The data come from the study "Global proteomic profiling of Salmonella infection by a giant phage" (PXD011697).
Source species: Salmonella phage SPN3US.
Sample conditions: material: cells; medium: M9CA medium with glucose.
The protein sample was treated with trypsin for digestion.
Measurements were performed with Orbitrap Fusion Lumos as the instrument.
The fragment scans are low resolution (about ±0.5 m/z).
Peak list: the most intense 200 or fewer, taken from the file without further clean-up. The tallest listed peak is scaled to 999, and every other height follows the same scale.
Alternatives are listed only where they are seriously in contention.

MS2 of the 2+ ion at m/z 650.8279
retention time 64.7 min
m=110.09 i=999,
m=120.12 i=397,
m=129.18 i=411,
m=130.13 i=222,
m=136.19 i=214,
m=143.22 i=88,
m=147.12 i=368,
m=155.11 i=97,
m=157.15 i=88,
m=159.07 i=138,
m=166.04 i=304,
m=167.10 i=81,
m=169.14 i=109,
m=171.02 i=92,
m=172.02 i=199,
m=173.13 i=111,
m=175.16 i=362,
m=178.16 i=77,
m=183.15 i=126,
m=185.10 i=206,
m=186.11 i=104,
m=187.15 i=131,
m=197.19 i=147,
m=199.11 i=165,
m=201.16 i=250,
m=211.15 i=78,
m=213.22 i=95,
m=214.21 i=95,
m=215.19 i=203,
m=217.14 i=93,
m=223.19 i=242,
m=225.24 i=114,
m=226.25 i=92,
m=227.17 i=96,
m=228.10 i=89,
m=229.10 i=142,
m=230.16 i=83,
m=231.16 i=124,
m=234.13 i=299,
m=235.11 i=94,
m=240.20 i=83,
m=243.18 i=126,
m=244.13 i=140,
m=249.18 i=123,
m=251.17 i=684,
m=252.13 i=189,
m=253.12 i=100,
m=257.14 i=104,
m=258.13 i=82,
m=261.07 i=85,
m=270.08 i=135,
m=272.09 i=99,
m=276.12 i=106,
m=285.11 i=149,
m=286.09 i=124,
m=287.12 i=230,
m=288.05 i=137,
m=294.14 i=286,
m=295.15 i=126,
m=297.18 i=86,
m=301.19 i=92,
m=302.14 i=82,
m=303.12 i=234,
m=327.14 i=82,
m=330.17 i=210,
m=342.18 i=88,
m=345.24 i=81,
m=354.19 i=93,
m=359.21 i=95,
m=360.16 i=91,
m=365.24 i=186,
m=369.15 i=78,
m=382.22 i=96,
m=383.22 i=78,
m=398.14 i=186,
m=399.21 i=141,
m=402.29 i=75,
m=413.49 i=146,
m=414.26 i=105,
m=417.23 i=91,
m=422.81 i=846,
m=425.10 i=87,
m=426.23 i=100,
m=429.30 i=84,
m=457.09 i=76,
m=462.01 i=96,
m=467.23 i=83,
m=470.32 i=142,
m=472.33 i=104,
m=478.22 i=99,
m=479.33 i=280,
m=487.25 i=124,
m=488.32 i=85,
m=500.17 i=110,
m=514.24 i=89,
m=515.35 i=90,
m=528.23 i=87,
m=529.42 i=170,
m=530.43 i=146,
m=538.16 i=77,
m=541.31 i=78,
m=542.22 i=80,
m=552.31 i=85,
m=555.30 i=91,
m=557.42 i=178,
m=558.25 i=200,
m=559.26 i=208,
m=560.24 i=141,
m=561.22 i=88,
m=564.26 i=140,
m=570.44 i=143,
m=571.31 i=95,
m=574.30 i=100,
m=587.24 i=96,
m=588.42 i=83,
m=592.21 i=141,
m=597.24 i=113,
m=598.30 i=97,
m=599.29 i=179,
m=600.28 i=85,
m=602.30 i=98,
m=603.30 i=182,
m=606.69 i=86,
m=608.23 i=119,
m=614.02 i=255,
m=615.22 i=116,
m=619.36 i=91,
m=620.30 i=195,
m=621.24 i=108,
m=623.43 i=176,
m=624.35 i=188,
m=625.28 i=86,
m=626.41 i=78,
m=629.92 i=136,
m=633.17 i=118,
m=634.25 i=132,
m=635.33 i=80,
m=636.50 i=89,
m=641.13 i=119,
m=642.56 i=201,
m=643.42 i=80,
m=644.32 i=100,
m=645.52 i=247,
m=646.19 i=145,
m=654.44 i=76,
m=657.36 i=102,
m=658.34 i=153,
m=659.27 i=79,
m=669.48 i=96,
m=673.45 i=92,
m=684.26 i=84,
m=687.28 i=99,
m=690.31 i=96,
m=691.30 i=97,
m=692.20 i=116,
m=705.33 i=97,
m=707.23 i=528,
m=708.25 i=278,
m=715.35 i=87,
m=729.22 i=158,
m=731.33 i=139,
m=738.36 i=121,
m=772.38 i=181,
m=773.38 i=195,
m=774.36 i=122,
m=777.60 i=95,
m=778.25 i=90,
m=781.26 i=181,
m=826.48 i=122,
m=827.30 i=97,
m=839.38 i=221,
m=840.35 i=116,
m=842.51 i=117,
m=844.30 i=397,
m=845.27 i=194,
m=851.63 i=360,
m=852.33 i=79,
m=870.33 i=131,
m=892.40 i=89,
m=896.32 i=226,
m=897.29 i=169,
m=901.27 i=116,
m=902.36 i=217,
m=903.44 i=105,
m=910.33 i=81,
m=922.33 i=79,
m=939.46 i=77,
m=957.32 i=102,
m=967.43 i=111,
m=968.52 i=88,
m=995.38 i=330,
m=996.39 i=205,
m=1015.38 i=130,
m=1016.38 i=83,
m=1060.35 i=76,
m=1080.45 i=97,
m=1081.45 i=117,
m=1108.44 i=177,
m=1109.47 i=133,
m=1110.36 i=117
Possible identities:
#1 NGDLEDVAQALR, 90%
PTMs: none
Formula: C53H89N17O21
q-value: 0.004
Taxon: Salmonella phage
Measured neutral mass: 1299.641 Da
Order not shown by the fragments: N1-G2, L4-E5, A10-L11
Assignments: 155.11 = b2-NH3+ | 172.02 = b2+ | 175.16 = y1+ | 287.12 = b3+ | 359.21 = y3+ | 382.22 = b4-H2O+ | 487.25 = y4+ | 541.31 = y5-NH3+ | 558.25 = y5+ | 644.32 = b6+ | 657.36 = y6+ | 772.38 = y7+ | 995.38 = b10-H2O+